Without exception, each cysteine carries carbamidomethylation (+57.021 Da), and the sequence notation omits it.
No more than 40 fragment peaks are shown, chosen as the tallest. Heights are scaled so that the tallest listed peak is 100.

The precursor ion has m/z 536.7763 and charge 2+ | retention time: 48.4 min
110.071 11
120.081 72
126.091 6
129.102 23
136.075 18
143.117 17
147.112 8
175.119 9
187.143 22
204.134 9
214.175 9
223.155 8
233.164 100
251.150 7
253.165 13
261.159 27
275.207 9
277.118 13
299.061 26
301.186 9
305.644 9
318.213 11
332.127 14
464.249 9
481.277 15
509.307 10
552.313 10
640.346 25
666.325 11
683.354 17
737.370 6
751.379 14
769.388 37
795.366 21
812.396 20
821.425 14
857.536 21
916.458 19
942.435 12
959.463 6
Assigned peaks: 147.112 y1 +K; 318.213 y2 +K(carb); 481.277 y3 +Y; 552.313 y4 +A; 683.354 y5 +M; 812.396 y6 +E; 959.463 y7 +F; 261.159 b2 +LF; 129.102 y1-H2O; 301.186 y2-NH3; 464.249 y3-NH3; 666.325 y5-NH3; 795.366 y6-NH3; 942.435 y7-NH3; 233.164 a2; 277.118 internal-FE; 332.127 internal-EMA; 120.081 immonium F; 136.075 immonium Y
Candidates:
#1 LFEMAYK(carb)K	0.90
Molecular formula: C50H77N11O13S
Theoretical neutral mass: 1071.5423 Da
Precursor error: -4.0 ppm
Bond coverage: 7 of 7
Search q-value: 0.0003
Source protein: Stress-70 protein, mitochondrial (Hspa9, P38647)
Protein positions: 647-654
Taxon: Mus musculus
Residues whose order the peaks leave open: none

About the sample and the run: Sample source (organism): Mus musculus. Recorded for this sample: genotype: PABPN1 knockdown (shRNA); extract: acetyl-lysine peptide enrichment. The sample was digested using trypsin. The instrument used was Q Exactive.